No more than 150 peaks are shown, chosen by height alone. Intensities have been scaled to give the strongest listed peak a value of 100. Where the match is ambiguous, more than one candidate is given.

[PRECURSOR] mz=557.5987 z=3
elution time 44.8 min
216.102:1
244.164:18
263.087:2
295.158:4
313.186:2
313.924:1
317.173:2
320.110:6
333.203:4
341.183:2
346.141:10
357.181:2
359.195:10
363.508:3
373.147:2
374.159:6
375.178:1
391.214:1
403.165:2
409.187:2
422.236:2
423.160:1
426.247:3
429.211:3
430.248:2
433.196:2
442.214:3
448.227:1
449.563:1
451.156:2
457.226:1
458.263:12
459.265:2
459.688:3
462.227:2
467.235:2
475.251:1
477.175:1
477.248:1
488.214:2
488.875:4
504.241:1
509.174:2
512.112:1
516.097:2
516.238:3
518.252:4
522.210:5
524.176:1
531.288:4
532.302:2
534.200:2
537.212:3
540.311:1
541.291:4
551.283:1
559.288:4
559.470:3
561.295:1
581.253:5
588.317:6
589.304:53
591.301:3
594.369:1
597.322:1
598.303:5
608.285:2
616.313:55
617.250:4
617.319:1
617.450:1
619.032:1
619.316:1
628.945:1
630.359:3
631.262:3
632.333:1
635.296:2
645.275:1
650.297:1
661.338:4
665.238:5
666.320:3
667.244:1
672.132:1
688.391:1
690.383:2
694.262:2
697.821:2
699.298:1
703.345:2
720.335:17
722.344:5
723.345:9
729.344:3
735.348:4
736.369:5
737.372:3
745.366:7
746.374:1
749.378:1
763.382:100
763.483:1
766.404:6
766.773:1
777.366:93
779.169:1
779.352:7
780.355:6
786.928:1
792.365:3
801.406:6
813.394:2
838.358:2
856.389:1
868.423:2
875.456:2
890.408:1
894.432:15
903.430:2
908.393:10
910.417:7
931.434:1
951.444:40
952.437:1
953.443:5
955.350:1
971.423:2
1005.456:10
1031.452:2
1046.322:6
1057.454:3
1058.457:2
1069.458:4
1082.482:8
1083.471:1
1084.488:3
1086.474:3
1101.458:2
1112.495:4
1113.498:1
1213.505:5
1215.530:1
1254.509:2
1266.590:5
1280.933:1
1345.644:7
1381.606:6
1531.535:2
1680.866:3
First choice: KMGELGFMGMMVDPK [0.99]
PTMs: none; Formula: C72H119N17O20S4; Monoisotopic mass: 1669.7700 Da; Precursor error: +2.5 ppm; Backbone bonds with an ion: 9 of 14; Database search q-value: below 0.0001; Measured neutral mass: 1669.774 Da; Residues the ladder does not order: K1-L5, P14-K15
Ion assignments: b7 = 763.382, y7 = 777.366, b6 = 616.313, y5 = 589.304, b9 = 951.444, y2 = 244.164, y6 = 720.335, b8 = 894.432, y4 = 458.263, int. MVD = 346.141, y8 = 908.393, y3 = 359.195, b10 = 1082.482, b7-H2O = 745.366, int. MGM = 320.110, a6 = 588.317, b6-H2O = 598.303, b11 = 1213.505, b5 = 559.288, b5-H2O = 541.291, y5²⁺ = 295.158, y10 = 1112.495, y4 M+1 = 459.265, y13-NH3²⁺ = 697.821, y3-H2O = 341.183, int. MM = 263.087, y10 M+1 = 1113.498, b7-H2O M+1 = 746.374, y8-H2O = 890.408, b6 M+1 = 617.319

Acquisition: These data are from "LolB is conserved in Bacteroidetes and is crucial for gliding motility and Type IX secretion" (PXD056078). The sample analysed here came from Flavobacterium johnsoniae. Peptides were produced with trypsin as the protease. Data were collected on timsTOF Pro.